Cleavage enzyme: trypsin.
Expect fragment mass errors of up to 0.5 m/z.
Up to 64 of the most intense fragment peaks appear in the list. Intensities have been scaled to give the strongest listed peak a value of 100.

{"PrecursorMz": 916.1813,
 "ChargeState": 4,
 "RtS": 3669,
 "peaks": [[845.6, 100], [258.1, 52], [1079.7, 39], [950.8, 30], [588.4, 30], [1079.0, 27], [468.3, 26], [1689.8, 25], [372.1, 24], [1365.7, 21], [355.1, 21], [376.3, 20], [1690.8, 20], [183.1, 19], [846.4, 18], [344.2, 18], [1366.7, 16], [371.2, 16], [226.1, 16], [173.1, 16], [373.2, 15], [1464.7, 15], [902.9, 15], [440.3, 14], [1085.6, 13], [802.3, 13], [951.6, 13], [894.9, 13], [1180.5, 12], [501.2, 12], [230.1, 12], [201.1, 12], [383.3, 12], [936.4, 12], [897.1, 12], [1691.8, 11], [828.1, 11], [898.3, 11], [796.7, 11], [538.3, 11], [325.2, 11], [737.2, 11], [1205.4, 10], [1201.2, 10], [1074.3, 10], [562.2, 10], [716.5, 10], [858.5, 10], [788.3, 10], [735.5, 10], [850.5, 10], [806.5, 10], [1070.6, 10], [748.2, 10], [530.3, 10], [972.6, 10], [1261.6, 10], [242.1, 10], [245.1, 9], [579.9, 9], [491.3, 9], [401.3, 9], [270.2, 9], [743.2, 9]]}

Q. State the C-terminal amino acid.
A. The residue is arginine (R).

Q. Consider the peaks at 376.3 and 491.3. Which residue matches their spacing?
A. The step is 115.0; aspartate (D) has residue mass 115.0 and matches it.

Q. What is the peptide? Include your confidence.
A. SISLEAVGSAGC[Carbamidomethyl]EMLPC[Carbamidomethyl]PIPQVGKEDNSFPDNSR, 0.99

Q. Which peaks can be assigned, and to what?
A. {"a2": 173.1, "b2-H2O": 183.1, "b2": 201.1, "y2-NH3": 245.1, "b3-H2O": 270.2, "y3": 376.3, "b4-H2O": 383.3, "b4": 401.3, "y4": 491.3, "b5": 530.3, "y5": 588.4, "y6": 735.5, "y15++": 845.6, "y8": 936.4, "y17++": 950.8, "b11": 972.6, "y19++": 1079.0, "y10": 1180.5, "y21++": 1201.2, "b13": 1261.6, "y12": 1365.7, "y12 isotope": 1366.7, "y13": 1464.7, "y15": 1689.8, "y15 isotope": 1690.8}